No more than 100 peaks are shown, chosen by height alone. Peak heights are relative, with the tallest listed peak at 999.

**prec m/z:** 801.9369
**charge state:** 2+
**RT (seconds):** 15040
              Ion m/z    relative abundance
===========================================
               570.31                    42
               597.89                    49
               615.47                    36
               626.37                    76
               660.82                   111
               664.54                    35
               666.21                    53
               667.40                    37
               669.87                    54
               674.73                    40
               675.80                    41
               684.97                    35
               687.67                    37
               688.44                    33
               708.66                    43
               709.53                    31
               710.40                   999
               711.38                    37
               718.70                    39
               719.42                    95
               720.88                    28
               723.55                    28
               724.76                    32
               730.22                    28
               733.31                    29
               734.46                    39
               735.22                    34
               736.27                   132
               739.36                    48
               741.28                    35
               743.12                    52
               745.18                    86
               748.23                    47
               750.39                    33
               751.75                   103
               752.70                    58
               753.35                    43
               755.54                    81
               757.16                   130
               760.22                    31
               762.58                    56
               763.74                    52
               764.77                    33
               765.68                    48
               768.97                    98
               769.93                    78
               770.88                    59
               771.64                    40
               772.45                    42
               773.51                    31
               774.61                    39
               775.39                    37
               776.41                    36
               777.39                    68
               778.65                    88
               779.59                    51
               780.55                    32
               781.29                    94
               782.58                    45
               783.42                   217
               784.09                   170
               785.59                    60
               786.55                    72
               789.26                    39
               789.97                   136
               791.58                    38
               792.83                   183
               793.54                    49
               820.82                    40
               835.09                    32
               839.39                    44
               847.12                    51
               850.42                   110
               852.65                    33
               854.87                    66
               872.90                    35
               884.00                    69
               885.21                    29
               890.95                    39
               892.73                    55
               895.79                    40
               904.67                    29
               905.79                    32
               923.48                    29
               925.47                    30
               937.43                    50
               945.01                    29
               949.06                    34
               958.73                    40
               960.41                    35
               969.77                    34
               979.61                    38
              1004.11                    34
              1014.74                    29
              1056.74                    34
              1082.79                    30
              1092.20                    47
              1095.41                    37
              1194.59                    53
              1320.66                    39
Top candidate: (tmt)-FGIGFVSGTVGSVF 75%
Measured neutral mass: 1601.859 Da
Fragment matches: 792.83 is p-H2O²⁺, 850.42 is b6, 1194.59 is b10, 753.35 is y8

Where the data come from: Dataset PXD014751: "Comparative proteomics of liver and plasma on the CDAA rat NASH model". Species sampled: Rattus norvegicus. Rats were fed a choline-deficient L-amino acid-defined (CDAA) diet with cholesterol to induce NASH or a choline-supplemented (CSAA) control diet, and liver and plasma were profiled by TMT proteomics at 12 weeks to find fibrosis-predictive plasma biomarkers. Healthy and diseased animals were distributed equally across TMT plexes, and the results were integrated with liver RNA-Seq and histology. Recorded for this sample: strain: Han Wistar (RjHan:WI); time: 12 weeks on diet; diet: CDAA and CSAA animals mixed in one TMT plex. The peptides come from proteins digested with trypsin. Instrument = Orbitrap Fusion Lumos; fragmentation = CID. Fragment masses are of low resolution, good to about 0.5 m/z.